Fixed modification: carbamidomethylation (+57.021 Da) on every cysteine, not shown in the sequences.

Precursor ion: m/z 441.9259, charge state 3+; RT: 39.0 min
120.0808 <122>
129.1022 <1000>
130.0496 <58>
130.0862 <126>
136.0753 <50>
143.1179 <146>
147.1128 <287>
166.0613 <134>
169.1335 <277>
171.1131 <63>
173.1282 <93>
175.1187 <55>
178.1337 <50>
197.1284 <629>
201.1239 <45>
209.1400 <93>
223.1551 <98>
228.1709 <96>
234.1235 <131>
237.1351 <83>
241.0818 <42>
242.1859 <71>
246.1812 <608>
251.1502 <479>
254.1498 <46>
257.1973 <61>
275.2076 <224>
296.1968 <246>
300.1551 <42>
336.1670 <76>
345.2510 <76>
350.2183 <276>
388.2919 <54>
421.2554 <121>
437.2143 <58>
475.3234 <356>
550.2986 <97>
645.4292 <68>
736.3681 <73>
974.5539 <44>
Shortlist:
  LHVAEEGISLKK [near certain, 99%]
Formula: C59H102N16O18
Monoisotopic mass: 1322.7558 Da
Bonds covered: 10 of 11
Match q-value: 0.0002
From protein: Inosine-5'-monophosphate dehydrogenase (guaB, Q73JB0)
Species: Treponema denticola
Peak assignments:
ion	m/z
y(1)-H2O	129.10
y(1)-NH3	130.09
y(1)	147.11
a(2)	223.16
b(2)	251.15
y(2)-H2O	257.20
y(2)	275.21
internal VAE	300.16
b(3)	350.22
y(3)	388.29
b(4)	421.26
internal HVAE	437.21
y(4)	475.32
b(5)	550.30
y(6)	645.43
b(7)	736.37
y(9)	974.55

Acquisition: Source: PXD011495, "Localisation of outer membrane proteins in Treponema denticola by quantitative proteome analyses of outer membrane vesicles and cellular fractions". The sample comes from Treponema denticola ATCC 35405. Sample conditions: strain: ATCC 35405. Protein cleavage by trypsin. Instrument | Q Exactive.